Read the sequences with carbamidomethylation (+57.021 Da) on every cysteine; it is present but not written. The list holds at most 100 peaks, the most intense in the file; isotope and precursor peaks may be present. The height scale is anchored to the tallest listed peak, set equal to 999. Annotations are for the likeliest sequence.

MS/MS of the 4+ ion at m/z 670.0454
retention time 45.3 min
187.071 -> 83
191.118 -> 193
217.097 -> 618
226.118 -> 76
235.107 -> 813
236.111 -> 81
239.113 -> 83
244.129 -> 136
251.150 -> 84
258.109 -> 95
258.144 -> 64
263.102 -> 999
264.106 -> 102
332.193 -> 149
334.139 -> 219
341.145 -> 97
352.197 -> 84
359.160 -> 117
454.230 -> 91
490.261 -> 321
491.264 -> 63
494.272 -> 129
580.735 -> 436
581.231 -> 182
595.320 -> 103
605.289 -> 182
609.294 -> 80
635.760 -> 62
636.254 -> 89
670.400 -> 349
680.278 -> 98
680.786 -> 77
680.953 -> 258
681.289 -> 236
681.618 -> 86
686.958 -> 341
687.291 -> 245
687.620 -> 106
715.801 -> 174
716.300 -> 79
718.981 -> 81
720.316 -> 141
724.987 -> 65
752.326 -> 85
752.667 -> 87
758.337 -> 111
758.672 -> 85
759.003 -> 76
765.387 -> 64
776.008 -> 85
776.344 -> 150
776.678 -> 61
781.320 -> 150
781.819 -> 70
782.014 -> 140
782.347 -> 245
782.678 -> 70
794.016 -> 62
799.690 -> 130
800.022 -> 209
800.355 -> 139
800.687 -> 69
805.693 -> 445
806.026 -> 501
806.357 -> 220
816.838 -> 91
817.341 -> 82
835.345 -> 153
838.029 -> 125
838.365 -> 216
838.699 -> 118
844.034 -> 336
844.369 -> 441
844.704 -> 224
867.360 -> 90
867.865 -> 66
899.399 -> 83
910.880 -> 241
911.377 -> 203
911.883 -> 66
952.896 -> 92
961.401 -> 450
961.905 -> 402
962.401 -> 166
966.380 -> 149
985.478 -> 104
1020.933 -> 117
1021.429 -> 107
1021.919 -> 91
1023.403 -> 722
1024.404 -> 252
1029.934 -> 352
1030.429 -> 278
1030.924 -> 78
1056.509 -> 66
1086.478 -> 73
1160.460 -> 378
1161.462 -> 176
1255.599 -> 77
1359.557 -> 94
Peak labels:
  332.193 y3 +GQK
  490.261 y5 +GT
  605.289 y6 +D
  720.316 y7 +D
  835.345 y8 +D
  966.380 y9 +M
  1023.403 y10 +G
  1160.460 y11 +H
  580.735 y11²⁺
  1359.557 y13 +AQ
  680.278 y13²⁺
  715.801 y14²⁺ +A
  781.320 y15²⁺ +M
  816.838 y16²⁺ +A
  867.360 y17²⁺ +T
  910.880 y18²⁺ +S
  961.401 y19²⁺ +T
  1029.934 y20²⁺ +H
  686.958 y20³⁺
  1086.478 y21²⁺ +L
  758.337 y22³⁺ +T
  782.014 y23³⁺ +A
  805.693 y24³⁺ +A
  844.034 y25³⁺ +D
  263.102 b2 +FD
  334.139 b3 +A
  258.144 y2-NH3
  635.760 y12-H2O²⁺
  636.254 y12-NH3²⁺
  952.896 y19-NH3²⁺
  1020.933 y20-H2O²⁺
  235.107 a2
  187.071 internal-DA
  226.118 internal-AAT-H2O
  239.113 internal-HT
  244.129 internal-AAT
  251.150 internal-LH
  258.109 internal-DAA
  352.197 internal-TLH
  236.111 a2+i
  264.106 b2+i
  491.264 y5+i
  581.231 y11²⁺+i
  680.786 y13²⁺+i
  687.291 y20³⁺+i
  687.620 y20³⁺+2i
  716.300 y14²⁺+i
  758.672 y22³⁺+i
  759.003 y22³⁺+2i
  781.819 y15²⁺+i
  782.347 y23³⁺+i
  782.678 y23³⁺+2i
  806.026 y24³⁺+i
  806.357 y24³⁺+2i
  817.341 y16²⁺+i
  844.369 y25³⁺+i
  844.704 y25³⁺+2i
  867.865 y17²⁺+i
  911.377 y18²⁺+i
  911.883 y18²⁺+2i
  961.905 y19²⁺+i
  962.401 y19²⁺+2i
  1021.429 y20-H2O²⁺+i
  1024.404 y10+i
  1030.429 y20²⁺+i
  1030.924 y20²⁺+2i
  1161.462 y11+i
Top candidate: FDAATLHTSTAMAAQHGMDDDGTGQK (confident)
Calculated mass: 2676.1544 Da
Precursor mass error: -0.7 ppm
Matched intensity: 75%
Neutral mass: 2676.152 Da

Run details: The sample derives from Homo sapiens. Sample details: strain: HCA2-hTert; material: primary fibroblasts; genotype: ATG7 knockout; treatment: heavy SILAC labeling (13C6 Arg, 13C6 Lys); time: 2 days of labeling; medium: SILAC MEM with 15% dialyzed FBS; setting: confluent quiescent culture. Fragmentation used: HCD.